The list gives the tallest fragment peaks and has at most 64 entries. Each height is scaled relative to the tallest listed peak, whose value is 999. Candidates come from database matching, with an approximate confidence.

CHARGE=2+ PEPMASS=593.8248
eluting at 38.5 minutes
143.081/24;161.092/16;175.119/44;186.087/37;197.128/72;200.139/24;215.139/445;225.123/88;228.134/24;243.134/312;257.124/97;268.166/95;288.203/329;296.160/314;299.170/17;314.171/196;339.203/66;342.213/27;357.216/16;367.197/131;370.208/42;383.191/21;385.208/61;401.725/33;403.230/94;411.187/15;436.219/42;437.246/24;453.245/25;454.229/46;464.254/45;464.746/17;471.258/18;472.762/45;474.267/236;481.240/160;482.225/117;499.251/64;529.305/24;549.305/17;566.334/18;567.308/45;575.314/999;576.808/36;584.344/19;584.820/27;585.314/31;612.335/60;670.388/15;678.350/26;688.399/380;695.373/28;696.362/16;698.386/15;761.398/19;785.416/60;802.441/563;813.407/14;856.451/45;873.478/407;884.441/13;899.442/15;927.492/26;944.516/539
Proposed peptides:
1) ELAANITADLR - 99%
Elemental formula: C50H87N15O18; Calculated monoisotopic mass: 1185.6354 Da; Error: -0.3 ppm; Bonds covered: 10 of 10; Precursor neutral mass: 1185.635 Da; Residues whose order the peaks leave open: none
Fragment annotation: int. AA (143.081), y1 (175.119), int. AN (186.087), int. NI-CO (200.139), a2 (215.139), b2-H2O (225.123), int. NI (228.134), b2 (243.134), int. AAN (257.124), y2 (288.203), b3-H2O (296.160), int. ANI (299.170), b3 (314.171), a4 (357.216), b4-H2O (367.197), int. LAAN (370.208), b4 (385.208), y7++ (401.725), y3 (403.230), y8++ (437.246), a5 (471.258), y9++ (472.762), y4 (474.267), b5-H2O (481.240), b5-NH3 (482.225), b5 (499.251), y10++ (529.305), y5 (575.314), a6 (584.344), prec-H2O++ (584.820), prec-NH3++ (585.314), b6 (612.335), y6-H2O (670.388), y6 (688.399), b7-H2O (695.373), b7-NH3 (696.362), y7-NH3 (785.416), y7 (802.441), y8-NH3 (856.451), y8 (873.478), b9 (899.442), y9-NH3 (927.492), y9 (944.516)

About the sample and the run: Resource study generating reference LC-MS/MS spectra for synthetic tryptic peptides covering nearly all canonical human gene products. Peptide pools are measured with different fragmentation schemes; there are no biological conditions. Sample conditions: run type: standard. Fragmentation: HCD. No biological sample was used; the peptides were synthesised.